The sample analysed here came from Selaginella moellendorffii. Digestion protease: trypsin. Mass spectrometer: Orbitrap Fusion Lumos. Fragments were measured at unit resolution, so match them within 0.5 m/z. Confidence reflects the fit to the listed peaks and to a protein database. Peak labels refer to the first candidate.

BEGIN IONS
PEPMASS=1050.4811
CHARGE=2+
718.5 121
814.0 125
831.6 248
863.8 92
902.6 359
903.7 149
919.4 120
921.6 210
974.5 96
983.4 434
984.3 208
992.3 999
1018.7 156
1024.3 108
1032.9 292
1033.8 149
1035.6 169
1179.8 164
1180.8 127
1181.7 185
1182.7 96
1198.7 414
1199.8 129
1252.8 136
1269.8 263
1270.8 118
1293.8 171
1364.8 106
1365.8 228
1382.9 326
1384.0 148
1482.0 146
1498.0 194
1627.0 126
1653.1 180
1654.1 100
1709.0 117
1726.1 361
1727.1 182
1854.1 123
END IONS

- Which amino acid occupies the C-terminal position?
  V, that is, valine.

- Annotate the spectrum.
  y6 at 718.5 | y7 +L at 831.6 | y8 +A at 902.6 | y10 +NY at 1179.8 | y11 +N at 1293.8 | y13 +ST at 1482.0 | y15 +GN at 1653.1 | b9 at 921.6 | b10 +N at 1035.6 | b11 +Y at 1198.7 | b12 +A at 1269.8 | b13 +L at 1382.9 | b14 +D at 1498.0 | b15 +E at 1627.0 | b16 +V at 1726.1 | b17 +Q at 1854.1 | b10-NH3 at 1018.7 | b11-NH3 at 1181.7 | b12-NH3 at 1252.8 | b13-H2O at 1364.8 | b13-NH3 at 1365.8 | b16-NH3 at 1709.0 | y8 isotope at 903.7 | y10 isotope at 1180.8 | b11-NH3 isotope at 1182.7 | b11 isotope at 1199.8 | b12 isotope at 1270.8 | b13 isotope at 1384.0 | y15 isotope at 1654.1 | b16 isotope at 1727.1

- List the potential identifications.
  VNYAGNSTNNYALDEVQEV
P(correct): 99%
Other candidates: n/a

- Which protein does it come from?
  Photosystem I reaction center subunit IV (SELMODRAFT_49753, D8S8J0), residues 58 to 76.

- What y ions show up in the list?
  y6, y7, y8, y10, y11, y13 and y15.